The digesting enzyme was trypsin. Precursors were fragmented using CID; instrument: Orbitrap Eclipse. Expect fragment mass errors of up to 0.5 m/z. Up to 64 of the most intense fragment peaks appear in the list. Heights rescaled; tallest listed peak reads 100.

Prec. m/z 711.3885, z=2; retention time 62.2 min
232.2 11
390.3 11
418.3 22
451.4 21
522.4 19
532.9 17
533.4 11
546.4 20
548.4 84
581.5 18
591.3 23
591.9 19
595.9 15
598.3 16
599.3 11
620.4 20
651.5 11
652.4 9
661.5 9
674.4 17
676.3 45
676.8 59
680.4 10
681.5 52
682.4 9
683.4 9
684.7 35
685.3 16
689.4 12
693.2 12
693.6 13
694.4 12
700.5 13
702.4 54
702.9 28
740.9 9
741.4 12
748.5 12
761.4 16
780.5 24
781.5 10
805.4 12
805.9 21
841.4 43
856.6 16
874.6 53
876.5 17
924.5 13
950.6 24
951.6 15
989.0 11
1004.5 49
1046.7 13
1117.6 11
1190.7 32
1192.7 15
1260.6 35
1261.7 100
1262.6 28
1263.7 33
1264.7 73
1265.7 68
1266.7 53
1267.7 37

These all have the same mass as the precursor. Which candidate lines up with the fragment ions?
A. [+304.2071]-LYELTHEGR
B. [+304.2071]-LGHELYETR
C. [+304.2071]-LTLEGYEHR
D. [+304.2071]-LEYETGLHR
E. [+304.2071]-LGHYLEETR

A = [+304.2071]-LYELTHEGR. The counts of b and y ions that match are 9 for A, 4 for B, 4 for C, 2 for D and 2 for E.

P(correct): 95%
Matched peaks: y2 232.2 | y7 841.4 | y8 1004.5 | b1 418.3 | b2 581.5 | b5 924.5 | b7 1190.7 | b4-H2O 805.4 | a1 390.3 | parent-H2O++ 702.4